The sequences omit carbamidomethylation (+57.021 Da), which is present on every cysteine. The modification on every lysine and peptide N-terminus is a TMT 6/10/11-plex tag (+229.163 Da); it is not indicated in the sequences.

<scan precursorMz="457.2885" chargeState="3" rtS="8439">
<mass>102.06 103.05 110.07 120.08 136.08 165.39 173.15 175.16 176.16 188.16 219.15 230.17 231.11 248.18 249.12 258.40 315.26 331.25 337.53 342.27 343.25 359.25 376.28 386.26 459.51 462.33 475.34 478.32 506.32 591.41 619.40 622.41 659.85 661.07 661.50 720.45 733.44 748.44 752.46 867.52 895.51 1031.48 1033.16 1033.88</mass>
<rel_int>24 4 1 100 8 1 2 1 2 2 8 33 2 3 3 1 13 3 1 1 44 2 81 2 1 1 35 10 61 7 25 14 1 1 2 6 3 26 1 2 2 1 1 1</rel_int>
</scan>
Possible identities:
* LYIEFVK (99%)
PTMs: only the fixed ones; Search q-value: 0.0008; Protein match: Malectin (Mlec, Q6ZQI3); Residues: 190-196; Protein's organism: Mus musculus; Precursor neutral mass: 1368.844 Da
Fragment ions: y1 at 376.28, y2 at 475.34, y3 at 622.41, b1 at 343.25, b2 at 506.32, b3 at 619.40, b4 at 748.44, b5 at 895.51, y1-NH3 at 359.25, y4-H2O at 733.44, a1 at 315.26, a2 at 478.32, a3 at 591.41, a4 at 720.45, a5 at 867.52, Imm-E at 102.06, Imm-F at 120.08, Imm-Y at 136.08, tag ion at 230.17

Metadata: Species: Mus musculus. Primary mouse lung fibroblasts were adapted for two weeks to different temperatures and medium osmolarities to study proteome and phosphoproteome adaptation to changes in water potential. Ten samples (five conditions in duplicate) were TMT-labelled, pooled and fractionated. Recorded for this sample: material: primary lung fibroblasts; tmt channels: control, hypoosmotic, hyperosmotic, low temperature, high temperature (duplicates) mixed in one run. Enzyme used for proteolysis: trypsin. For these measurements the instrument was Q Exactive and fragmentation was done by HCD.